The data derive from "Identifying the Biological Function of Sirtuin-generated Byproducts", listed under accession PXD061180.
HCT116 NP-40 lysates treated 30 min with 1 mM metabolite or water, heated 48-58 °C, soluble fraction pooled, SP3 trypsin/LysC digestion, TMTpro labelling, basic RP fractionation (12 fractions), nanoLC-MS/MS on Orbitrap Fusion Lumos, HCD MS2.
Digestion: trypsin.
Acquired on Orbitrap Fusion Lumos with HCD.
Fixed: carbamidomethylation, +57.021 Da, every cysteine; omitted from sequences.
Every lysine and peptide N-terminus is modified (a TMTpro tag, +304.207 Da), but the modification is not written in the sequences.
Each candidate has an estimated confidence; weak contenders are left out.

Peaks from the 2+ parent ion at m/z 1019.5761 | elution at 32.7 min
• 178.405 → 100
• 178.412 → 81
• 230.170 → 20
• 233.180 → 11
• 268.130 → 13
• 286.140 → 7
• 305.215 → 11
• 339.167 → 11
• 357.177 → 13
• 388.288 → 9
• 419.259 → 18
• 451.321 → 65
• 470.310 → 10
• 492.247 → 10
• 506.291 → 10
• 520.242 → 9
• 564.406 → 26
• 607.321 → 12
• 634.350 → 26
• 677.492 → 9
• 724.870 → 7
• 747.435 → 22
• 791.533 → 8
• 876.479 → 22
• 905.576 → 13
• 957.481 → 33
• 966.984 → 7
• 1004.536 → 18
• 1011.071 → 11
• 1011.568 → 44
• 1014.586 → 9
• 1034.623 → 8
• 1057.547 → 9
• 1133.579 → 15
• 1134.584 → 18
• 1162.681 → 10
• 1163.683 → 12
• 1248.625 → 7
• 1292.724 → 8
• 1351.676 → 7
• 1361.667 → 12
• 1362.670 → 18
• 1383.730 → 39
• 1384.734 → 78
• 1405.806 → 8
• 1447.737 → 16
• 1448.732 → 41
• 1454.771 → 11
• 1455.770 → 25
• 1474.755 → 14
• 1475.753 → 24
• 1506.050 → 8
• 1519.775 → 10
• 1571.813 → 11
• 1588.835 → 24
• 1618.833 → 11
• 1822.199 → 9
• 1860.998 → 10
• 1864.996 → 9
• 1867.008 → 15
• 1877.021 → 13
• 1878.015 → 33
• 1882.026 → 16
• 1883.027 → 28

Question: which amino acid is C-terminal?
Lysine, i.e. K.

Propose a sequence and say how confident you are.
NSQLEQENNLLK
Confidence: secure
Lower-ranked matches: none in contention

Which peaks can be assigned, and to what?
y1 451.321
y2 564.406
y3 677.492
y4 791.533
y5 905.576
y6 1034.623
y7 1162.681
b1 419.259
b2 506.291
b3 634.350
b4 747.435
b5 876.479
b6 1004.536
b7 1133.579
b9 1361.667
b10 1474.755
precursor-NH3²⁺ 1011.071
whole tag 305.215
b7 isotope 1134.584
y7 isotope 1163.683
b9 isotope 1362.670
b10 isotope 1475.753

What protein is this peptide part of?
TSC22 domain family protein 1 (TSC22D1, Q15714), residues 1017 to 1028.